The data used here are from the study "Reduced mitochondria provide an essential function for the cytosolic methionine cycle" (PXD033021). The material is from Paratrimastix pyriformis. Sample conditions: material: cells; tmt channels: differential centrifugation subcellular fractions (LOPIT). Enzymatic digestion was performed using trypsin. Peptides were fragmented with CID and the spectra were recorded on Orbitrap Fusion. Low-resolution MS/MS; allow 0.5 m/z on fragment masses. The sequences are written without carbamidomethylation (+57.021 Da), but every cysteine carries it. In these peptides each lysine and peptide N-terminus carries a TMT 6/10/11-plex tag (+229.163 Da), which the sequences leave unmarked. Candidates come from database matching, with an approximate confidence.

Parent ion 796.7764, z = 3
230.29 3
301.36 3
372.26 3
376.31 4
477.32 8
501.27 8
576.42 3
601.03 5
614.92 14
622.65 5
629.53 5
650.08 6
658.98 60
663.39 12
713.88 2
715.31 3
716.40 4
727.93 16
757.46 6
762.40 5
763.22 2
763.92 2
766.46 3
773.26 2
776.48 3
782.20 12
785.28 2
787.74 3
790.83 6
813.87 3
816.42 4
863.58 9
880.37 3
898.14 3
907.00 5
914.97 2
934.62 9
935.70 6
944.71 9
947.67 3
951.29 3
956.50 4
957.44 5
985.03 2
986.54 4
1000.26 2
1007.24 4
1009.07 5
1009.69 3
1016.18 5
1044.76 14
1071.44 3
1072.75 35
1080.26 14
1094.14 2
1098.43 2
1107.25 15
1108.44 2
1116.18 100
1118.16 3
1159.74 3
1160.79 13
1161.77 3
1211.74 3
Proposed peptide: AAEQQSIDRPEATVSVTK
Estimated confidence: confident
Close rivals: nothing close
Mods: only the fixed ones
Molecular formula: C96[13C]8H176N26[15N]2O35
Backbone bonds with an ion: 13 of 17
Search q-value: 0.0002
Species: Paratrimastix pyriformis
Fragment ions: 301.36 (b1) | 372.26 (b2) | 376.31 (y1) | 477.32 (y2) | 501.27 (b3) | 576.42 (y3) | 614.92 (b9²⁺) | 658.98 (y10²⁺) | 663.39 (y4) | 716.40 (y11²⁺) | 727.93 (b11²⁺) | 757.46 (b5) | 863.58 (y6) | 907.00 (b15²⁺) | 934.62 (y7) | 935.70 (y7 iso1) | 944.71 (y15²⁺) | 956.50 (b16²⁺) | 957.44 (b7) | 1009.07 (y16²⁺) | 1044.76 (y17²⁺) | 1072.75 (b8) | 1160.79 (y9) | 1161.77 (y9 iso1)